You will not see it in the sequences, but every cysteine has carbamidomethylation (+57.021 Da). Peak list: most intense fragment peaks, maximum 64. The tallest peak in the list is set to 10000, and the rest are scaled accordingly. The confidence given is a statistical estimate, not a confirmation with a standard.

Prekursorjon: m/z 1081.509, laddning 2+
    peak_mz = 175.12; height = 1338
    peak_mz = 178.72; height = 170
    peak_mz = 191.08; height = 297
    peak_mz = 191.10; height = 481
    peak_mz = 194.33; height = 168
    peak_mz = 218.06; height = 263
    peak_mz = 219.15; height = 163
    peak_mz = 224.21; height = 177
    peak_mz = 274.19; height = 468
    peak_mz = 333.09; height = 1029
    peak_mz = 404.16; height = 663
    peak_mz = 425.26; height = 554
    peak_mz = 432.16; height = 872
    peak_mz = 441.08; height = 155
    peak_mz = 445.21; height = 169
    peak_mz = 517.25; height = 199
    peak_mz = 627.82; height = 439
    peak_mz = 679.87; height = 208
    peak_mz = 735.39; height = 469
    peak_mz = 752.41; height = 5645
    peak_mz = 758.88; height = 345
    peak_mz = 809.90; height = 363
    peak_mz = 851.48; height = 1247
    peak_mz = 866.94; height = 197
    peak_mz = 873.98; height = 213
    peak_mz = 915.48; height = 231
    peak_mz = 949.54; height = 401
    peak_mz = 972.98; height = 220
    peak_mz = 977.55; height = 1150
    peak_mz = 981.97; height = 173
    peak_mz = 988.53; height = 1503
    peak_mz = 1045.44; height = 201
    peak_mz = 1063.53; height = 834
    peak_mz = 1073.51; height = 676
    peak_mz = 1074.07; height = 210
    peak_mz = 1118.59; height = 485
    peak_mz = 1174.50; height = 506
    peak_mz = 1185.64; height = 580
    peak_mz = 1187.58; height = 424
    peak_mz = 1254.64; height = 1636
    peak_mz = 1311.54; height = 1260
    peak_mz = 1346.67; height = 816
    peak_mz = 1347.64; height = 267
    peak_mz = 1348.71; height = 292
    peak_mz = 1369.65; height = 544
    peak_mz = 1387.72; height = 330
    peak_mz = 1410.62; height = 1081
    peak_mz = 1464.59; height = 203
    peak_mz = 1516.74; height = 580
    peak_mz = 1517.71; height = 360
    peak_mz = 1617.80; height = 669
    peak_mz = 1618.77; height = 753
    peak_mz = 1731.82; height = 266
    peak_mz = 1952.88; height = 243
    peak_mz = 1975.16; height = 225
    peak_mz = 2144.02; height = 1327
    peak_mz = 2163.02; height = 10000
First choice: GCDVITFDHEHVPTEHLR
ID confidence: 99%
Calculated monoisotopic mass: 2161.0011 Da | Matched intensity: 48% | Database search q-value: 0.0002 | Species: Streptomyces rimosus | Precursor neutral mass: 2161.003 Da | Order taken from the database: G1-C2, P13-E15, H16-L17
Annotated peaks: 752.41 (y6+), 1254.64 (y10+), 988.53 (y8+), 175.12 (y1+), 1311.54 (b11+), 851.48 (y7+), 1410.62 (b12+), 333.09 (b3+), 432.16 (b4+), 1617.80 (y13+), 404.16 (a4+), 1516.74 (y12+), 425.26 (y3+), 1369.65 (y11+), 1174.50 (b10+), 735.39 (y6-NH3+), 627.82 (y10++), 758.88 (y12++), 218.06 (b2+), 915.48 (y15++), 972.98 (y16++), 1045.44 (b9+)

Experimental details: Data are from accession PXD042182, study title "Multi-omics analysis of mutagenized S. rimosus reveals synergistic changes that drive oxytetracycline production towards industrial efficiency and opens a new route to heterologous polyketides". Sample origin: Streptomyces rimosus subsp. rimosus. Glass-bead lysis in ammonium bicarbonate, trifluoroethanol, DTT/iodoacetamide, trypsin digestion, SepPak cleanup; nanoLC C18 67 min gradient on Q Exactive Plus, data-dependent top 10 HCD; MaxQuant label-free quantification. Sample details: material: cells. Digestion protease: trypsin. Fragment peaks have been charge-reduced to 1+ wherever their charge could be determined.